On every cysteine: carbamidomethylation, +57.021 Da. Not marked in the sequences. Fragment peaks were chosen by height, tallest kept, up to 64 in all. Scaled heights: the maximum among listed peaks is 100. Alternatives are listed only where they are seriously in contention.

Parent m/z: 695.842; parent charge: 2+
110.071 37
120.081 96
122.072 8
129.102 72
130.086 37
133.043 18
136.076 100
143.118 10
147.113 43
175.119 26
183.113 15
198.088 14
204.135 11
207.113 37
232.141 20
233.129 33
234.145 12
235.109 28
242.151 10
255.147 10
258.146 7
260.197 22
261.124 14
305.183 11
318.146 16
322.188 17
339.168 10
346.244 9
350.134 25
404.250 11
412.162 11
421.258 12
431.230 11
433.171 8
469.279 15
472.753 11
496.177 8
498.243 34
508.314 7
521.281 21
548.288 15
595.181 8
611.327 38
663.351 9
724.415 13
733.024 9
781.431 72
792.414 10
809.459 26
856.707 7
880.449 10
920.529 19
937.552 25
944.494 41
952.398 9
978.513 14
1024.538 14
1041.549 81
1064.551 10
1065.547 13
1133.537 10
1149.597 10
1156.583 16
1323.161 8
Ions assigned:
175.119: y1 +R
232.141: y2 +G
498.243: y4 +HE
611.327: y5 +L
724.415: y6 +L
781.431: y7 +G
944.494: y8 +Y
472.753: y8++
1041.549: y9 +P
521.281: y9++
1156.583: y10 +D
235.109: b2 +YA
350.134: b3 +D
207.113: a2
233.129: internal PY-CO
261.124: internal PY
318.146: internal PYG
421.258: internal GLLH
431.230: internal PYGL
433.171: internal DPYG
110.071: immonium H
136.076: immonium Y
Peptide: YADPYGLLHEGR
ID confidence: secure, 99%
Formula: C63H91N17O19
Intensity explained: 49%
Cleavages seen: 9 of 11
Protein: SRC kinase signaling inhibitor 1 (SRCIN1, Q9C0H9)
Residues: 396-407
Species: Homo sapiens
Order not fixed by the main ion series: Y1-A2, H9-E10

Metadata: The sample originates from Homo sapiens. Sample details: clinical group: histologically normal; time: adult; material: frontal cortex; extract: basic reversed-phase peptide fractionation; method: basic reversed-phase fractionation, LTQ Orbitrap Elite; fraction: 09. Acquired with HCD fragmentation.